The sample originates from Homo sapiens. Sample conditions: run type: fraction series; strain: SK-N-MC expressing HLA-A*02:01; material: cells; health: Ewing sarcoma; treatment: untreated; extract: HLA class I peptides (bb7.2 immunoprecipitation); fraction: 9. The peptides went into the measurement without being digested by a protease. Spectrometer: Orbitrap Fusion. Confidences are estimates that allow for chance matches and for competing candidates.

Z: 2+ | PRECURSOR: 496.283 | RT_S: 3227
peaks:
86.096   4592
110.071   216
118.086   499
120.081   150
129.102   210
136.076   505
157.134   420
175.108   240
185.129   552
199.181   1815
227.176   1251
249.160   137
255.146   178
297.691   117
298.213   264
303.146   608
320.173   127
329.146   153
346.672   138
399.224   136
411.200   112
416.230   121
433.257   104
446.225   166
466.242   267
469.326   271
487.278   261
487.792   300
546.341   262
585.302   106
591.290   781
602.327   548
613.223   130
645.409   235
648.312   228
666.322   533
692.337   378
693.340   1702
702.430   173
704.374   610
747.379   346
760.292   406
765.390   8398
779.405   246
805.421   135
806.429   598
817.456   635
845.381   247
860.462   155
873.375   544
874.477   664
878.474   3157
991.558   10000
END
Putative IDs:
* ILYRVGDGV | 0.99
Molecular formula: C45H74N12O13
Theoretical neutral mass: 990.5498 Da
Explained intensity: 76%
Cleavages seen: 8 of 8
Protein: DNA (cytosine-5)-methyltransferase 1 (DNMT1, P26358)
Residues: 931-939
Observed mass: 990.551 Da
Order not fixed by the main ion series: none
Fragment annotation:
L/I immonium 86.096
y1+ 118.086
Y immonium 136.076
y2+ 175.108
a2+ 199.181
b2+ 227.176
internal-YR 320.173
y4-H2O+ 329.146
internal-LYR 433.257
y5+ 446.225
prec-H2O++ 487.278
b4+ 546.341
y6-NH3+ 585.302
y6+ 602.327
b5+ 645.409
b6+ 702.430
y7-H2O+ 747.379
y7+ 765.390
b7+ 817.456
y8-H2O+ 860.462
b8+ 874.477
y8+ 878.474
prec+ 991.558
Another precursor seems to contribute: ALLPEPNHV/2 at m/z 495.27, with b2+ 185.129, y2+ 255.146, b3+ 298.213, y4+ 466.242, y6+ 692.337, y7+ 805.421